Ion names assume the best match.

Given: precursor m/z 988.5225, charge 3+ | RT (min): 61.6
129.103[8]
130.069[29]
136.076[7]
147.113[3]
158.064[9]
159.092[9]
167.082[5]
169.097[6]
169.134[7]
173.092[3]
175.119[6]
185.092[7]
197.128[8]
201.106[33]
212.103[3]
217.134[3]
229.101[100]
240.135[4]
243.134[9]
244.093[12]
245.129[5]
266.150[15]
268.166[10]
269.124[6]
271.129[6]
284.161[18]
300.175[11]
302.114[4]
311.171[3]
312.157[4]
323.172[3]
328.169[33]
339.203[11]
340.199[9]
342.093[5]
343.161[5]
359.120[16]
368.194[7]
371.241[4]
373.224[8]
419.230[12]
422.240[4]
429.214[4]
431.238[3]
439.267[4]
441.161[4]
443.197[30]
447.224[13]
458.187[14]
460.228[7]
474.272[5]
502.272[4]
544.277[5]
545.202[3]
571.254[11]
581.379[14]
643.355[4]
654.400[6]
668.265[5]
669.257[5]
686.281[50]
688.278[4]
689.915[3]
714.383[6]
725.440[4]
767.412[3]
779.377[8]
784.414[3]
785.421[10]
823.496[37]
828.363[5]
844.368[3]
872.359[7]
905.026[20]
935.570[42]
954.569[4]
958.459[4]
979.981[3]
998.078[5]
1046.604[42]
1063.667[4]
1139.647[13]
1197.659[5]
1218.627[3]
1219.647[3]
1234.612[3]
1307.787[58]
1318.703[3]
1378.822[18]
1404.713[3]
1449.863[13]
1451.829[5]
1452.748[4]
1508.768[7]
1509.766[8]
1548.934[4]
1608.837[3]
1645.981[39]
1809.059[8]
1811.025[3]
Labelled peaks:
130.069	a1
136.076	imm. Y
158.064	b1
159.092	imm. W
167.082	internal-PS-H2O
169.097	internal-AP
169.134	internal-PV-CO
175.119	y1
185.092	internal-PS
197.128	internal-PV
201.106	a2
217.134	internal-PF-CO
229.101	b2
240.135	internal-AAP
244.093	internal-DQ
245.129	internal-PF
266.150	internal-PSV-H2O
268.166	internal-PVA
284.161	internal-PSV
300.175	a3
302.114	internal-DW
328.169	b3
339.203	internal-PVAA
343.161	internal-VDQ
359.120	internal-DQD
371.241	y3
373.224	internal-PFK
443.197	b4
447.224	internal-PSVY
458.187	internal-VDQD
544.277	internal-PSVYP
545.202	internal-DQDW
571.254	b5
581.379	y5
654.400	y12(2+)
668.265	b6-H2O
669.257	b6-NH3
686.281	b6
689.915	y13(2+)
725.440	y14(2+)
823.496	y16(2+)
844.368	a7
872.359	b7
905.026	y17(2+)
935.570	y9
954.569	y18(2+)
998.078	y19(2+)
1046.604	y20(2+)
1063.667	y10
1139.647	y21(2+)
1307.787	y12
1318.703	y24(2+)
1378.822	y13
1449.863	y14
1548.934	y15
1645.981	y16
1809.059	y17
Likeliest peptide: (+26.02)-MAVDQDWPSVYPVAAPFKPSAVPLPVR
Reliability: 0.90
Calculated monoisotopic mass: 2962.5415 Da | Backbone bonds with an ion: 20 of 26 | Protein match: Small ribosomal subunit protein mS35 (MRPS35, P82673) | Location: 60-86 | Measured neutral mass: 2962.546 Da | Residues the ladder does not order: P16-F17, P19-V22, P23-L24, P25-V26

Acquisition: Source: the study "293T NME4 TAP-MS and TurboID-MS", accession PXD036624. Derived from Homo sapiens. Sample conditions: strain: HEK293T; material: cells; treatment: bait: NME4. Proteins were subjected to digestion with trypsin. These are HCD spectra acquired on Q Exactive HF.